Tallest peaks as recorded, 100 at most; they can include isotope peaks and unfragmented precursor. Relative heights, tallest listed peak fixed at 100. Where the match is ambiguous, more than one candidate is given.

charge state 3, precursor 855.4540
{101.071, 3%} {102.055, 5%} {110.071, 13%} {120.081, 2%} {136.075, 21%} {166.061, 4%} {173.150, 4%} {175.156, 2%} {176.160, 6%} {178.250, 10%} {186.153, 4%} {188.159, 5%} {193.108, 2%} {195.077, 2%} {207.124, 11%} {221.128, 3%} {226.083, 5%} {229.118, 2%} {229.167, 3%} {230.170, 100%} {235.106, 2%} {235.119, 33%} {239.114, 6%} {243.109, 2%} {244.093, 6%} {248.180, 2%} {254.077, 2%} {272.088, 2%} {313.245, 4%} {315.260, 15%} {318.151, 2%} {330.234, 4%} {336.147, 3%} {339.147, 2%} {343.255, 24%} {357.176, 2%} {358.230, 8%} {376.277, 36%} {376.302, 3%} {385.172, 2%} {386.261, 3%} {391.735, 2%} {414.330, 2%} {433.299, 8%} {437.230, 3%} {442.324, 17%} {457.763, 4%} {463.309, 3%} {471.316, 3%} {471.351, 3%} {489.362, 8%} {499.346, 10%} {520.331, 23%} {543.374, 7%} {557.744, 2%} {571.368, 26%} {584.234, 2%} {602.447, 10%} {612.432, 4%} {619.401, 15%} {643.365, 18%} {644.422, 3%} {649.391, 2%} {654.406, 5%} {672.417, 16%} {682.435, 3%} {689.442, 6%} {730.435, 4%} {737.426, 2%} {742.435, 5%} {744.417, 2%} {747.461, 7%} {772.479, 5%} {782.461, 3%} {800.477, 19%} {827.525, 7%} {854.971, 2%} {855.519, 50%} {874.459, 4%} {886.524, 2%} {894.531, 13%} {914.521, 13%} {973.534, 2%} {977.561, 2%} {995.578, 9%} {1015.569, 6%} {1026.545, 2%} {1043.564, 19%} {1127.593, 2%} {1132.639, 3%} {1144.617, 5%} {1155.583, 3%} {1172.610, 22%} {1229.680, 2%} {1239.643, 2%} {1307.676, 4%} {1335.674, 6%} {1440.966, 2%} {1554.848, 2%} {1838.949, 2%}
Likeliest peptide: (tmt)-IVETQNEEYPHTFQVSGK(tmt)
Match confidence: 0.99
Competing matches: none
Monoisotopic mass: 2563.3324 Da
Precursor mass error: +3.0 ppm
Matched intensity: 69%
From protein: FYVE, RhoGEF and PH domain-containing protein 4 (FGD4, Q96M96)
Position in protein: 478-495
Organism: Homo sapiens
Precursor neutral mass: 2563.340 Da
Fragment annotation:
101.071 → imm Q
102.055 → imm E
110.071 → imm H
120.081 → imm F
136.075 → imm Y
207.124 → internal-PH-CO
226.083 → internal-NE-H2O
229.118 → internal-VE
230.170 → tag ion
235.119 → internal-PH
239.114 → internal-HT
243.109 → internal-QN
244.093 → internal-NE
315.260 → a(1)
343.255 → b(1)
376.277 → y(1)
414.330 → a(2)
433.299 → y(2)
442.324 → b(2)
520.331 → y(3)
543.374 → a(3)
571.368 → b(3)
619.401 → y(4)
644.422 → a(4)
654.406 → b(4)-H2O
672.417 → b(4)
730.435 → y(5)-NH3
747.461 → y(5)
772.479 → a(5)
782.461 → b(5)-H2O
800.477 → b(5)
886.524 → a(6)
894.531 → y(6)
914.521 → b(6)
977.561 → y(7)-H2O
995.578 → y(7)
1015.569 → a(7)
1026.545 → b(7)-NH3
1043.564 → b(7)
1132.639 → y(8)
1144.617 → a(8)
1155.583 → b(8)-NH3
1172.610 → b(8)
1229.680 → y(9)
1307.676 → a(9)
1335.674 → b(9)

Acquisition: The sample was obtained from Homo sapiens. Recorded for this sample: material: secretome (cell culture supernatant). The digest was prepared with trypsin. Which instrument? Q Exactive.